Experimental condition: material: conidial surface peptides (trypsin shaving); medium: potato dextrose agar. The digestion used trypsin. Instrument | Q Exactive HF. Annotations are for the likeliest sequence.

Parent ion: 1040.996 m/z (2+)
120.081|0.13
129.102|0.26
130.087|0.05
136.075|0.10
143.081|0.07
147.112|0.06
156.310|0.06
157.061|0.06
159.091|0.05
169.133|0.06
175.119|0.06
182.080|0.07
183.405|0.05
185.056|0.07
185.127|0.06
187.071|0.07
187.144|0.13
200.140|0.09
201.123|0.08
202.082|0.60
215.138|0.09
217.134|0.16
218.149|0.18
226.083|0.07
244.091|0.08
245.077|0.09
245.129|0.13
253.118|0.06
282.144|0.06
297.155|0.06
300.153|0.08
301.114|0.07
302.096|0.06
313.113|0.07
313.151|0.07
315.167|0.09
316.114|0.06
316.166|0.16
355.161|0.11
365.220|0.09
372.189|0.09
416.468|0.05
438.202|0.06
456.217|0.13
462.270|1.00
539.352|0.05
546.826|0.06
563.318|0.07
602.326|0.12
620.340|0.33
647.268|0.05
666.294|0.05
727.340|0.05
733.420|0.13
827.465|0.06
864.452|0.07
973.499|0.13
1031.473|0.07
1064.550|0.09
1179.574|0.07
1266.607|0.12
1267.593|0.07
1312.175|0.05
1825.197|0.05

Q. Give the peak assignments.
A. 147.112 (y1 +K), 218.149 (y2 +A), 365.220 (y3 +F), 462.270 (y4 +P), 563.318 (y5 +T), 620.340 (y6 +G), 733.420 (y7 +I), 864.452 (y8 +M), 1064.550 (y10 +AE), 1179.574 (y11 +D), 1266.607 (y12 +S), 202.082 (b2 +SN), 315.167 (b3 +L), 372.189 (b4 +G), 129.102 (y1-H2O), 130.087 (y1-NH3), 200.140 (y2-H2O), 201.123 (y2-NH3), 602.326 (y6-H2O), 185.056 (b2-NH3), 297.155 (b3-H2O), 355.161 (b4-NH3), 187.071 (GE internal), 217.134 (PF-CO internal), 226.083 (EN-H2O internal), 244.091 (EN internal), 245.129 (PF internal), 282.144 (LGE-H2O internal), 300.153 (LGE internal), 301.114 (GEN internal), 316.114 (DAE internal), 316.166 (PFA internal), 120.081 (F immonium)

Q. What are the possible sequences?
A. SNLGENSLSDAEMIGTPFAK
Estimated probability: 99%
Alternative assignments: none close

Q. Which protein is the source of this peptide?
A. Probable 26S proteasome regulatory subunit p27 (Aud_004055, A0A8E0QRF1, Aspergillus udagawae), residues 132 to 151; the same sequence is also encoded elsewhere (other genes: 4).

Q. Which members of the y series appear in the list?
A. y1, y2, y3, y4, y5, y6, y7, y8, y10, y11 and y12.

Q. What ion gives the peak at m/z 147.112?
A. Peak m/z 147.112 -> y1: the last residue (K), charge 1+.

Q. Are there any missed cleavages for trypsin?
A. No missed sites.